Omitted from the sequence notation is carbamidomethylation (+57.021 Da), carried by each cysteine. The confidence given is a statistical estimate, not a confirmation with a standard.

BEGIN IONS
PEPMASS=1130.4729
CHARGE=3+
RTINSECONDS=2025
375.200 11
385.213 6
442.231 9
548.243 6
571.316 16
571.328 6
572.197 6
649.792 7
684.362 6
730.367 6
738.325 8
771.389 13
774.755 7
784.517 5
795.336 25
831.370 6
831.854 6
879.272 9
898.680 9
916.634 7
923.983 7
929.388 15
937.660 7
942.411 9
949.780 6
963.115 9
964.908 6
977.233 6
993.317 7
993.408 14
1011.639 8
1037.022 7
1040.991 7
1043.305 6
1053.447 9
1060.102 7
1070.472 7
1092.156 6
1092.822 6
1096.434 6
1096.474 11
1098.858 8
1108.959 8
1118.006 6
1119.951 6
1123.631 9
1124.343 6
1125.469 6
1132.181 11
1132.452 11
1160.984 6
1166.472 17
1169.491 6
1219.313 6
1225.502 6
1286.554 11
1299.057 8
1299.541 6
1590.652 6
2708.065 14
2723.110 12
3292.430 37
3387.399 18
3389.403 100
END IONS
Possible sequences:
1. GGVEVLESCQGSSNGAQDQEASEQFGS[Phospho]PVAER	good, 90%
Chemical formula: C133H210N41O59PS; Monoisotopic mass: 3388.4151 Da; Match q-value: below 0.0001; From protein: RNA N(6)-adenosine-methyltransferase METTL16 (METTL16, Q86W50); Location: 472-503; Observed mass: 3388.397 Da; Residues whose order the peaks leave open: G1-V5, L6-E7, C9-N14, Q17-A21, S22-E23, P28-V29, A30-R32
Fragment annotation: 375.200 (y3); 442.231 (b5); 571.316 (y5); 684.362 (b7); 738.325 (y6); 771.389 (b8); 795.336 (y7); 929.388 (y16^2); 942.411 (y8); 964.908 (y17^2); 993.408 (y18^2); 1053.447 (y9-NH3); 1070.472 (y9); 1286.554 (y11)

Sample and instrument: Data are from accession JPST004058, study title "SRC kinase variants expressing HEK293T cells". This sample is of Homo sapiens origin. Experimental condition: strain: HEK293T; material: cell lysate; extract: TiO2 phosphopeptide enrichment; genotype: GFP only (control). Proteolysis: trypsin.